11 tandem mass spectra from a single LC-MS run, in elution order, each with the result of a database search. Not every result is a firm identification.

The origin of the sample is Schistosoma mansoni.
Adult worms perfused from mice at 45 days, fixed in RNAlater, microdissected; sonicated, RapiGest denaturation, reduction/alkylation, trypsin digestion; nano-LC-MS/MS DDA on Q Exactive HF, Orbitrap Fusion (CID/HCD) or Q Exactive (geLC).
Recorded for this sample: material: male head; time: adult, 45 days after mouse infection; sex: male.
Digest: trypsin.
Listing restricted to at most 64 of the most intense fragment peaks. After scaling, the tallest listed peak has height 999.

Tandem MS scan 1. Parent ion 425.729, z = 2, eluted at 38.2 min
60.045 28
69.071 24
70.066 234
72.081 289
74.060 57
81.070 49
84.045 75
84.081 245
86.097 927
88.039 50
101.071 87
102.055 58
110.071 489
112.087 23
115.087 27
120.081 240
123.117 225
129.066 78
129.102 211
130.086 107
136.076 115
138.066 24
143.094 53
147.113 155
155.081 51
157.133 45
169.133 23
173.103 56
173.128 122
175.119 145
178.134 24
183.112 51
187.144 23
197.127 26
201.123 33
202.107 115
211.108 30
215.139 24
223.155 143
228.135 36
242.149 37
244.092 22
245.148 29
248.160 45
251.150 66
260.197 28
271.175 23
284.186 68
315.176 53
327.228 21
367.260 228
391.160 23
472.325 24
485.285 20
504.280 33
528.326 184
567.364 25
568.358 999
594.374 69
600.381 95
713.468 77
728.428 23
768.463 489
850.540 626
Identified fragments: nothing assigned
Match: no reliable match

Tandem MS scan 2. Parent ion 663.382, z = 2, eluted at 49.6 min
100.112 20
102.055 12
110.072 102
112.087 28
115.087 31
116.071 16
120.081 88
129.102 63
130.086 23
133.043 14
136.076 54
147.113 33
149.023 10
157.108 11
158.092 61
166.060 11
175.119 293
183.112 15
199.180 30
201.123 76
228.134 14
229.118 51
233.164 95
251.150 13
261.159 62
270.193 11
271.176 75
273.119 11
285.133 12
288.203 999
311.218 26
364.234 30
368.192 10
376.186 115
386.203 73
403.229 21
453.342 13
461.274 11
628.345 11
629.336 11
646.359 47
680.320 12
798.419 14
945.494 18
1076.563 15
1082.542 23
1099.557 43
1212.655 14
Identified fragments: 175.119 (y1) | 110.072 (Imm-H) | 120.081 (Imm-F) | 158.092 (y1-17) | 1099.557 (y9) | 364.234 (b3) | 199.180 (a2) | 112.087 (Imm-R-17) | 1082.542 (y9-17) | 945.494 (y8-17) | 1212.655 (y10) | 798.419 (y7-17) | 102.055 (Imm-E) | 157.108 (y1-18)
Match: LLHFLQEGGRR (moderate, 65%) / anything else (very weak, 35%)

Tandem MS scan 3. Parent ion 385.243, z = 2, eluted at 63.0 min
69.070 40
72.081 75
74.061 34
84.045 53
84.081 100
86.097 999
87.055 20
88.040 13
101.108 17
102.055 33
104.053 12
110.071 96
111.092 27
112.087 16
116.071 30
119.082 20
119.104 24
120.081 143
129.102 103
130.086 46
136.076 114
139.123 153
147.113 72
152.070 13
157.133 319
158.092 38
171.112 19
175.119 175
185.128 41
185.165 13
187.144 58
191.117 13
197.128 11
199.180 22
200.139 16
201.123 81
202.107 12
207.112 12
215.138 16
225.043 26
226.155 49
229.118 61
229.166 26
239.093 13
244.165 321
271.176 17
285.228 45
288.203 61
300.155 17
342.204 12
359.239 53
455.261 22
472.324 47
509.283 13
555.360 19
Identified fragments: 86.097 (Imm-L/I) | 244.165 (y2) | 157.133 (a2) | 129.102 (y1-18) | 84.081 (Imm-K-17) | 201.123 (int ID-28) | 147.113 (y1) | 229.118 (int ID) | 226.155 (y2-18) | 130.086 (y1-17) | 185.128 (b2) | 101.108 (Imm-K) | 300.155 (b3) | 88.040 (Imm-D) | 342.204 (int IDL)
Match: AIDLIPK (very weak, 35%) / anything else (moderate, 65%)

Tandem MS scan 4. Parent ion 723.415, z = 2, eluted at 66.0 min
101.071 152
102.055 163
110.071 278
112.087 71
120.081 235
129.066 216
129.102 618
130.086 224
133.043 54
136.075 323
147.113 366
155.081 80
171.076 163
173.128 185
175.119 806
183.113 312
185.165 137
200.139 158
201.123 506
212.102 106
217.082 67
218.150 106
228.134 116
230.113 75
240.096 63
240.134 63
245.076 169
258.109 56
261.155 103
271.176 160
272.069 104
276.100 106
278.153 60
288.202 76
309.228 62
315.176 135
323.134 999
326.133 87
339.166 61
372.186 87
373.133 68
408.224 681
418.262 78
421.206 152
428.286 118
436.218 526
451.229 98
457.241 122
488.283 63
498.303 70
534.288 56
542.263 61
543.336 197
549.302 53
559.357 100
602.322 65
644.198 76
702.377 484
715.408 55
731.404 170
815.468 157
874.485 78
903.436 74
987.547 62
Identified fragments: nothing assigned
Match: unknown

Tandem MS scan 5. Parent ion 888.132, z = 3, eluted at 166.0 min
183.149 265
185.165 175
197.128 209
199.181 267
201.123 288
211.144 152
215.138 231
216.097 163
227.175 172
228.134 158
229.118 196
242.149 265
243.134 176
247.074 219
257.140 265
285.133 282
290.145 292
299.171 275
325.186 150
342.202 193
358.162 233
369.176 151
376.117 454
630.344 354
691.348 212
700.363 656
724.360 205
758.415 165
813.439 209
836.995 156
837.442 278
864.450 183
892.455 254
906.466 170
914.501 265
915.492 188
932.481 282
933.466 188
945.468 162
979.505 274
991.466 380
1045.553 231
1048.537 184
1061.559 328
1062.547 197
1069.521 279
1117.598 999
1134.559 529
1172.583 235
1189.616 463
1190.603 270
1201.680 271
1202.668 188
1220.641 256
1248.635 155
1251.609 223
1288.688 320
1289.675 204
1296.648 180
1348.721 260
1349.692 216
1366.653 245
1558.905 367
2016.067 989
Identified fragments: nothing assigned
Match: no confident match

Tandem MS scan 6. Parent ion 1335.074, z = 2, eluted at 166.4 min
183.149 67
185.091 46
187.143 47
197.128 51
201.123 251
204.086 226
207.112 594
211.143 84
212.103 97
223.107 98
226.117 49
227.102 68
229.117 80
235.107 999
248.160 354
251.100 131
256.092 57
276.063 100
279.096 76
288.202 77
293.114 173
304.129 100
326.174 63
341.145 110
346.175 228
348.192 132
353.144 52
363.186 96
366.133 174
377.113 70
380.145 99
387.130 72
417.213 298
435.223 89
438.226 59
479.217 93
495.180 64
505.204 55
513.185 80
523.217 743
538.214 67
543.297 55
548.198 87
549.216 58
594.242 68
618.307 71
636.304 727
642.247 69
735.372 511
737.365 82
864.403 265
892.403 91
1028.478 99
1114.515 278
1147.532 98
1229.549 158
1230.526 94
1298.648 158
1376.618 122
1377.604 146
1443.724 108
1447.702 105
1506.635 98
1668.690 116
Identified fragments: nothing assigned
Match: no confident match

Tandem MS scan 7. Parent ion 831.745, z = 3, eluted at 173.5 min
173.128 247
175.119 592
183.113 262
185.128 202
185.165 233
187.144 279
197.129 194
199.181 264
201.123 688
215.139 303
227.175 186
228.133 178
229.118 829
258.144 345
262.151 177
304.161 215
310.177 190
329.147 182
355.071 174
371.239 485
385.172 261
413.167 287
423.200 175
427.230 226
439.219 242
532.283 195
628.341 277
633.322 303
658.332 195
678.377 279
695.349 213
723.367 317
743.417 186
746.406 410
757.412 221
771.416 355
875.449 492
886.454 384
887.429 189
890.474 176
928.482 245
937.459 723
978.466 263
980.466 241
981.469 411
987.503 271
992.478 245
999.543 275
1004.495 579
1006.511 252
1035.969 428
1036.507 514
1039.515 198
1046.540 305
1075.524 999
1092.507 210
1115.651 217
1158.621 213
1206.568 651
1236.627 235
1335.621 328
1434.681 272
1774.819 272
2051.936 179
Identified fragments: nothing assigned
Match: unidentified

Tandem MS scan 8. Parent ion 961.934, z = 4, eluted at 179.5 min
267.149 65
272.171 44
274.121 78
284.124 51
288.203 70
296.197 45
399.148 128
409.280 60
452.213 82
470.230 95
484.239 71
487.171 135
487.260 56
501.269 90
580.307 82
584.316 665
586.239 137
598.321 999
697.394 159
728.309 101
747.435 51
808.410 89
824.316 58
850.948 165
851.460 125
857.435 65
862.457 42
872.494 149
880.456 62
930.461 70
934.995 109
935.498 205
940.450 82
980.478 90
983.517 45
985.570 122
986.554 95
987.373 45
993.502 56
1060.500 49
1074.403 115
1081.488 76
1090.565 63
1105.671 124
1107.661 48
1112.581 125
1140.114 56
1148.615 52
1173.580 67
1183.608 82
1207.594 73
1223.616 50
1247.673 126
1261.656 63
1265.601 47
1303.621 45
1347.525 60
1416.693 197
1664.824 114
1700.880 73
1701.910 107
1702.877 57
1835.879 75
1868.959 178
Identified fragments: nothing assigned
Match: unassigned

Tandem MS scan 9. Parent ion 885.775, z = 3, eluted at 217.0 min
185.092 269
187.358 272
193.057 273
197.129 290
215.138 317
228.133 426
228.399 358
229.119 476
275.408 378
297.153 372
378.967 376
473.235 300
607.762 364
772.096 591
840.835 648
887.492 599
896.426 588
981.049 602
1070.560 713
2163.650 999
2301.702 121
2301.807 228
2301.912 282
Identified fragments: nothing assigned
Match: no reliable match

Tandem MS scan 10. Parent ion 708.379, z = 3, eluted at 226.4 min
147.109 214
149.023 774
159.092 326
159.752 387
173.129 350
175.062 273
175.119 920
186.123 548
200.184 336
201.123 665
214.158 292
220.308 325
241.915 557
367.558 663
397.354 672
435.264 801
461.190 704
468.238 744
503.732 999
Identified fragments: nothing assigned
Match: no confident match

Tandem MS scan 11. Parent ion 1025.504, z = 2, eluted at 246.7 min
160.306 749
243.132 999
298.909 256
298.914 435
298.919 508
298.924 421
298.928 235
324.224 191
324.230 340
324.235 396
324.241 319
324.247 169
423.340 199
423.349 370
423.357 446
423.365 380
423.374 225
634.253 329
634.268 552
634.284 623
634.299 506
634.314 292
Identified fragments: nothing assigned
Match: no peptide assigned